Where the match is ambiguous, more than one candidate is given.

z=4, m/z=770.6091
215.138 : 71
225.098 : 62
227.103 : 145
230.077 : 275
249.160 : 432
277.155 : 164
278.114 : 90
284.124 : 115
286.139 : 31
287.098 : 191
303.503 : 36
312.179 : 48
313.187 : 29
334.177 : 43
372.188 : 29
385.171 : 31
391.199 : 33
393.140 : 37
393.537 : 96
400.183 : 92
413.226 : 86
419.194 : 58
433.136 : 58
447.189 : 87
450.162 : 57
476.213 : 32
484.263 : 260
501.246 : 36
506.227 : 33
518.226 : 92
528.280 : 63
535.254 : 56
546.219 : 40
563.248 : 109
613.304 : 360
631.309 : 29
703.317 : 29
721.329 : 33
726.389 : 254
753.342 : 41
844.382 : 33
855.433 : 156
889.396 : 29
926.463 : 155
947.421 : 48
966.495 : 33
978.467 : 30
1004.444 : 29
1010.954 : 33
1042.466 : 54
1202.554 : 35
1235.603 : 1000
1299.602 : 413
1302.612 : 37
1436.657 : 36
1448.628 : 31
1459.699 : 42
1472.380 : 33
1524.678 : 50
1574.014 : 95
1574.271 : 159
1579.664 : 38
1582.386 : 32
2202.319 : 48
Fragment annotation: y2 +HR (312.179) | y3 +T (413.226) | y4 +A (484.263) | y5 +E (613.304) | y6 +I (726.389) | y7 +E (855.433) | y8 +A (926.463) | y10 +EM[Oxidation] (1202.554) | y11 +P (1299.602) | y12 +H (1436.657) | b2 +IY (277.155) | b3 +N (391.199) | b4 +D (506.227) | b5 +G (563.248) | y11-64 (1235.603) | y13-64 (1459.699) | y13-18^2 (753.342) | b5-17 (546.219) | a2 (249.160) | a5 (535.254) | internal IT (215.138) | internal SH (225.098) | internal PE (227.103) | internal ND (230.077) | internal YN (278.114) | internal GPE (284.124) | internal DGI (286.139) | internal NDG (287.098) | internal GYL (334.177) | internal TGPE (385.171) | internal YND (393.140) | internal NDGI (400.183) | internal PEGY (447.189) | internal YNDG (450.162) | internal LYSH (501.246)
Best hit: IYNDGITGPEGYLYSHPEM[Oxidation]AEIEATHR (confident, 99%)
PTMs: oxidation on M19
Elemental formula: C135H199N35O46S
Calculated monoisotopic mass: 3078.4029 Da
Error: +1.4 ppm
Intensity explained: 79%
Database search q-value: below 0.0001
Protein match: dihydropyrimidinase (G4VES1)
Position in protein: 218-244
Order not fixed by the main ion series: I1-Y2, I6-S15, E18-M19, H26-R27

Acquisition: Organism of origin: Schistosoma mansoni. Conditions of this sample: material: esophageal fragment; time: adult, 45 days after mouse infection. Proteins were cut into peptides with trypsin.